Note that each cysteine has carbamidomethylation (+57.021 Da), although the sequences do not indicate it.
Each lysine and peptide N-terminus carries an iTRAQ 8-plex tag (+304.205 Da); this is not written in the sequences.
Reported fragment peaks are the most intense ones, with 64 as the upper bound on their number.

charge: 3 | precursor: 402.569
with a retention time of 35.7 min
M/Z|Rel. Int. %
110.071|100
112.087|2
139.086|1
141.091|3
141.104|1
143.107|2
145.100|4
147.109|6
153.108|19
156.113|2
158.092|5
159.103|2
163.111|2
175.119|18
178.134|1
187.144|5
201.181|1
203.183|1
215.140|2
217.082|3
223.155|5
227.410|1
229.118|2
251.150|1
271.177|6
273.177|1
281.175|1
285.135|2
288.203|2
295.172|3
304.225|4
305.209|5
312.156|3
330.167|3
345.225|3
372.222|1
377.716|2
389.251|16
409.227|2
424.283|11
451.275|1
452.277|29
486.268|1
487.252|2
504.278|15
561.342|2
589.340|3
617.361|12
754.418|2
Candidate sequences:
1. FHIDTLR	99%
Elemental formula: C48[13C]7H88N15[15N]O14; Bonds covered: 6 of 6; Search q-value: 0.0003; Neutral mass: 1204.685 Da
Marked peaks: 110.07 = imm(H), 112.09 = imm(R-NH3), 158.09 = y1-NH3+, 175.12 = y1+, 187.14 = int. TL-CO, 215.14 = int. TL, 217.08 = int. DT, 223.16 = int. HI-CO, 229.12 = int. ID, 251.15 = int. HI, 271.18 = y2-NH3+, 288.20 = y2+, 295.17 = b2++, 312.16 = int. IDT-H2O, 330.17 = int. IDT, 372.22 = y3-NH3+, 377.72 = y6++, 389.25 = y3+, 409.23 = b4++, 424.28 = a1+, 452.28 = b1+, 486.27 = y4-H2O+, 487.25 = y4-NH3+, 504.28 = y4+, 561.34 = a2+, 589.34 = b2+, 617.36 = y5+, 754.42 = y6+

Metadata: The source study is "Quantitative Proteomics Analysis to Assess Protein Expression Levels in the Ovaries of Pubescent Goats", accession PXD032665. The sample was obtained from Capra hircus. Sample details: strain: Anhui white goat; material: ovary; itraq mix: prepubertal and pubertal ovaries. The protease here was trypsin. Measurements were performed with Q Exactive HF as the instrument.